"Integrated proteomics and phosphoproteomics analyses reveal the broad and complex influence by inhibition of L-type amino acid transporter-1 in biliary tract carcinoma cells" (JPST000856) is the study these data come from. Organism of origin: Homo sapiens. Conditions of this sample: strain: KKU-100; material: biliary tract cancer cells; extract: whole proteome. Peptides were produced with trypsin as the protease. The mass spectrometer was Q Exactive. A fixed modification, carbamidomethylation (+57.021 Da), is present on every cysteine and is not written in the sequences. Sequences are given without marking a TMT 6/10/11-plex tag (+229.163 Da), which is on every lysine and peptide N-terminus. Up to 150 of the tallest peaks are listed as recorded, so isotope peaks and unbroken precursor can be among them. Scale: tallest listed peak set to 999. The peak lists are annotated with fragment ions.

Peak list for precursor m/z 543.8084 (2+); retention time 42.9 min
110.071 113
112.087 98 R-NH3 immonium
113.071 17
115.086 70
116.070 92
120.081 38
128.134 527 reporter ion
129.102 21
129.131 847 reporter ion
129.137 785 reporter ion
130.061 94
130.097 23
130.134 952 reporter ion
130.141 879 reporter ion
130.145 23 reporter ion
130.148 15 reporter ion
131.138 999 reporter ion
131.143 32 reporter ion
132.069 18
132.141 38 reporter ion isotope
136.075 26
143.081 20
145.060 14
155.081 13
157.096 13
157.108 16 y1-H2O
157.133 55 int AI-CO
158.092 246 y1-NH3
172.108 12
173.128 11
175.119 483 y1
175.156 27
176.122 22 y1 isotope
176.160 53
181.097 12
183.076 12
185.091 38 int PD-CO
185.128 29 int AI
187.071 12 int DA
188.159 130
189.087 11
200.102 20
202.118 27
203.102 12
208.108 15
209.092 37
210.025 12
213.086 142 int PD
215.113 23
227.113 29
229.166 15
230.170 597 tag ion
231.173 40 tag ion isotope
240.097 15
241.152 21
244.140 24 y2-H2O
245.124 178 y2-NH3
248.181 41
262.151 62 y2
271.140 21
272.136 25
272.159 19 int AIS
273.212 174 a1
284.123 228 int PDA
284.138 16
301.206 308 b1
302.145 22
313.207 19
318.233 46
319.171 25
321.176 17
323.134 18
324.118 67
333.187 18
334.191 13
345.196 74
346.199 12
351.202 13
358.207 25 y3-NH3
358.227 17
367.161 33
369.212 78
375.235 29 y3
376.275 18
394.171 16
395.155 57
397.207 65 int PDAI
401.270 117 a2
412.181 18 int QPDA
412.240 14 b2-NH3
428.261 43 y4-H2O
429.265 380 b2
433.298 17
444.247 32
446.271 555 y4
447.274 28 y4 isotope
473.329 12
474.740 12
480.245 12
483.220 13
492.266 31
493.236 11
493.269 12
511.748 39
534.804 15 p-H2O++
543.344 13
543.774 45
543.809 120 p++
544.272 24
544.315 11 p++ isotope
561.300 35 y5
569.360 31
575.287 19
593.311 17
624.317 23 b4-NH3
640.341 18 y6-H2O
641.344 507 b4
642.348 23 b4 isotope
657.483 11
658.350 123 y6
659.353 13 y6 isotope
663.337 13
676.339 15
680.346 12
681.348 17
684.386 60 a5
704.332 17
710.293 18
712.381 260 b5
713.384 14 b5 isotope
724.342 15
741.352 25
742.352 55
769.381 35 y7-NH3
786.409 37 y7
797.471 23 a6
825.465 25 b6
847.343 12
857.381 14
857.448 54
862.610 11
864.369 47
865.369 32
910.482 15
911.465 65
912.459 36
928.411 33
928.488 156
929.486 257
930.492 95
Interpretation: AQPDAISR [99%]
Mods: only the fixed ones
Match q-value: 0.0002
Taxon: Homo sapiens
Neutral mass: 1085.602 Da
Residues the ladder does not order: none